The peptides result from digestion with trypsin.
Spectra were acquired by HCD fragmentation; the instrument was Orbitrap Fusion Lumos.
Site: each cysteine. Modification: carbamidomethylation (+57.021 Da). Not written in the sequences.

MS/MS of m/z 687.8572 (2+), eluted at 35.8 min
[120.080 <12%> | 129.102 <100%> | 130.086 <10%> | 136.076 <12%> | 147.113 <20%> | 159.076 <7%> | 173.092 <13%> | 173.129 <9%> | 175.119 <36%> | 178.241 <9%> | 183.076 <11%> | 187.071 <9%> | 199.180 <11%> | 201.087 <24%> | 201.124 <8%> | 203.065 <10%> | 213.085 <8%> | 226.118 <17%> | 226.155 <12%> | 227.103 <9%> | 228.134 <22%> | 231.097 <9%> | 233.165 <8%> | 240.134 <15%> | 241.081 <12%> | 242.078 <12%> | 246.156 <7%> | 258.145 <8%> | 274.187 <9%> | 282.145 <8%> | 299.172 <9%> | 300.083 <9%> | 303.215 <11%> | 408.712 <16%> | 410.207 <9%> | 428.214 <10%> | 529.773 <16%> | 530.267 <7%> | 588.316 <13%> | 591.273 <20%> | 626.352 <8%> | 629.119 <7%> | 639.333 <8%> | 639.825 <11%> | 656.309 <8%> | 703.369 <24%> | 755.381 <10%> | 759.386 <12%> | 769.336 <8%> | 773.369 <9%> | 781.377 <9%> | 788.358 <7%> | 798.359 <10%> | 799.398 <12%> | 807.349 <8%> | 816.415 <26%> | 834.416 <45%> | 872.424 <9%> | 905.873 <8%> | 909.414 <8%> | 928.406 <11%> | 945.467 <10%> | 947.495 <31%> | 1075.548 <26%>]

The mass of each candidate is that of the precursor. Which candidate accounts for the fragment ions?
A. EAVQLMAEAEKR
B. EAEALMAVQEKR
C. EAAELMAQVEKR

Option A, EAVQLMAEAEKR. Matched b and y ions per candidate: 9 for A, 3 for B and 3 for C.

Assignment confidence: high
Ions assigned: 175.119 y1; 303.215 y2; 703.369 y6; 834.416 y7; 947.495 y8; 1075.548 y9; 201.087 b2; 428.214 b4; 872.424 b8; 816.415 y7-H2O; 408.712 y7-H2O++; 529.773 y9-NH3++; 183.076 b2-H2O; 282.145 b3-H2O; 410.207 b4-H2O; 173.092 a2; 299.172 internal AVQ